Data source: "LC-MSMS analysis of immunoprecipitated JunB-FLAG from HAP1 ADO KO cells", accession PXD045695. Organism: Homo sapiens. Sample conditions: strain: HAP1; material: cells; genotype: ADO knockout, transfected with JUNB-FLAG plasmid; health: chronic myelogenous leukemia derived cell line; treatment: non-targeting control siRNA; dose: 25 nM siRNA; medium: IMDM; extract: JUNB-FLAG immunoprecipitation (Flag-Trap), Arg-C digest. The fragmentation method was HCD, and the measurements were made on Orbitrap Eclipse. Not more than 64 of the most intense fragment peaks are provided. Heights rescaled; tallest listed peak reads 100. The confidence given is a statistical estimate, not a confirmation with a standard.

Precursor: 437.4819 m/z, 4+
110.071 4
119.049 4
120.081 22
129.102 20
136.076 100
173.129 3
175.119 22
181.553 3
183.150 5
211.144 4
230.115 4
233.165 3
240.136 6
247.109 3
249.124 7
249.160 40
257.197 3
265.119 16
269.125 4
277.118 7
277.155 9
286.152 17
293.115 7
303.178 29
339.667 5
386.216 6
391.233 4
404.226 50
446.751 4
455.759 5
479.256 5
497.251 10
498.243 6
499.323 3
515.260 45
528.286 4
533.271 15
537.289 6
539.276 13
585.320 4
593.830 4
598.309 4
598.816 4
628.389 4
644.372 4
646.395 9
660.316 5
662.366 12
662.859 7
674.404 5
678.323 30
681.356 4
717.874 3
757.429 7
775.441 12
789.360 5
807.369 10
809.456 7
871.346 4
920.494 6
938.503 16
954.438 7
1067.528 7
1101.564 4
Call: LYEKKIFEYETQR [90%]
Modified residues: none | Chemical formula: C81H123N19O24 | Backbone bonds with an ion: 5 of 12 | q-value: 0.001 | Organism: Homo sapiens | Observed mass: 1745.898 Da
Fragment assignments:
mz,ion
136.076,Imm-Y
404.226,y3
515.260,y4-H2O
249.160,a2
678.323,y5-H2O
303.178,y2
175.119,y1
120.081,Imm-F
286.152,y2-NH3
265.119,internal-YE-CO
533.271,y4
807.369,y6-H2O
277.155,b2
954.438,y7-H2O
277.118,internal-FE
293.115,internal-YE
1067.528,y8-H2O
249.124,internal-FE-CO
386.216,y3-H2O
339.667,y5-H2O++
598.816,y9-H2O++ isotope
598.309,y9-H2O++
230.115,internal-TQ
644.372,b5-H2O
499.323,internal-EKKI
257.197,internal-KK